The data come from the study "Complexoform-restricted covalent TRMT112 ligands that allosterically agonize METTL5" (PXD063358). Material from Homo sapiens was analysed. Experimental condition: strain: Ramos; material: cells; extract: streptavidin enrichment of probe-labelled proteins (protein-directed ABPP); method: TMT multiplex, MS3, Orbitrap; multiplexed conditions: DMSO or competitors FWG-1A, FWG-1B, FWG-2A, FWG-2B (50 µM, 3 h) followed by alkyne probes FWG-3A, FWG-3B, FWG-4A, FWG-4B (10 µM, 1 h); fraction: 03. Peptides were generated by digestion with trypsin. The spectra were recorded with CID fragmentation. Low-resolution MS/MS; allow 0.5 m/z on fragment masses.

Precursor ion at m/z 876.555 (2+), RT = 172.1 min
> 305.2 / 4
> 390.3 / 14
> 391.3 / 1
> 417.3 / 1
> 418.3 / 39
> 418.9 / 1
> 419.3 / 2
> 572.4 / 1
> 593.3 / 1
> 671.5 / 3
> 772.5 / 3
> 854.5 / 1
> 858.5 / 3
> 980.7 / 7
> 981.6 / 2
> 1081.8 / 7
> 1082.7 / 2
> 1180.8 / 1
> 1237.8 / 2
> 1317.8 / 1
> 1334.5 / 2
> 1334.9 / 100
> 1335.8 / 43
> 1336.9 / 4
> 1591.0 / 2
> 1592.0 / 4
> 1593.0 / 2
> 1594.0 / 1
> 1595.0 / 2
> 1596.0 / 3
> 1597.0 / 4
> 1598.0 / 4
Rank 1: [+304.2071]-IPGVTPAAIINLLR (very likely, 90%)
PTMs: a TMTpro tag on the N-terminus
Chemical formula: C75[13C]7H143N19[15N]2O20
Calculated monoisotopic mass: 1751.0994 Da
Matched intensity: 83%
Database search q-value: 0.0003
Protein match: 5-taurinomethyluridine-[tRNA] synthase subunit MTO1, mitochondrial (MTO1, Q9Y2Z2)
Species: Homo sapiens
Measured neutral mass: 1751.095 Da
Interpreted peaks:
- 390.3: a1
- 418.3: b1
- 572.4: b3
- 671.5: b4
- 772.5: b5
- 980.7: y9
- 981.6: y9 iso1
- 1081.8: y10
- 1082.7: y10 iso1
- 1180.8: y11
- 1317.8: y13-17
- 1334.9: y13
- 1335.8: y13 iso1